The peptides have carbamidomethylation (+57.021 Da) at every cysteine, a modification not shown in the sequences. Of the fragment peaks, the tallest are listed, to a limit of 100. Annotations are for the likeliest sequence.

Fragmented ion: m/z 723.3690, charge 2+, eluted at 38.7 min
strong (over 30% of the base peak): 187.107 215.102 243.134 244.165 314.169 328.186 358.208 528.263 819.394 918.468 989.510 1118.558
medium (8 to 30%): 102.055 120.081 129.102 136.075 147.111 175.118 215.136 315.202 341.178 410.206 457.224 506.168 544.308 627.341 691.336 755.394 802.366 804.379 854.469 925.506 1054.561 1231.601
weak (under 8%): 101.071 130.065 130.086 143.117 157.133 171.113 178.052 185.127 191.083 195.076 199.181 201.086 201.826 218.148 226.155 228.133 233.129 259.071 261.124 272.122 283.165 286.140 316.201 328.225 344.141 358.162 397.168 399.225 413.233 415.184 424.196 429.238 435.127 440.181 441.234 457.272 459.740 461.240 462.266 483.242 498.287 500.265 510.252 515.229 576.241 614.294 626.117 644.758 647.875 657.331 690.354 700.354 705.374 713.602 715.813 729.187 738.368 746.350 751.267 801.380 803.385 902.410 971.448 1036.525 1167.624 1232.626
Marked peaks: 147.111 (y1 +K), 244.165 (y2 +P), 358.208 (y3 +N), 457.272 (y4 +V), 544.308 (y5 +S), 691.336 (y6 +M[Oxidation]), 819.394 (y7 +Q), 410.206 (y7++), 918.468 (y8 +V), 459.740 (y8++), 989.510 (y9 +A), 1118.558 (y10 +E), 215.102 (b2 +DV), 328.186 (b3 +L), 457.224 (b4 +E), 528.263 (b5 +A), 627.341 (b6 +V), 755.394 (b7 +Q), 129.102 (y1-H2O), 130.086 (y1-NH3), 226.155 (y2-H2O), 341.178 (y3-NH3), 801.380 (y7-H2O), 802.366 (y7-NH3), 854.469 (y8-CH4SO), 925.506 (y9-CH4SO), 657.331 (y12-NH3++), 510.252 (b5-H2O), 738.368 (b7-NH3), 971.448 (b9-H2O), 187.107 (a2), 143.117 (int. AV-CO), 171.113 (int. AV), 201.086 (int. EA), 228.133 (int. VQ), 243.134 (int. LE), 314.169 (int. LEA), 101.071 (immonium Q), 102.055 (immonium E)
Assignment: DVLEAVQM[Oxidation]SVNPK - confident
Theoretical neutral mass: 1444.7232 Da | Precursor mass error: +0.2 ppm | Explained intensity: 75% | Bonds covered: 11 of 12 | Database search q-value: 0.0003 | Protein: Flotillin-like protein FloA (floA, P54466) | Location: 119-131 | Observed mass: 1444.723 Da | Order not fixed by the main ion series: D1-V2

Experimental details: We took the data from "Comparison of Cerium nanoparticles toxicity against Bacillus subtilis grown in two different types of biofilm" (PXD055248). Species: Bacillus subtilis. The sample: strain: NCIB3610. Proteins were proteolysed with trypsin. Measured on Q Exactive.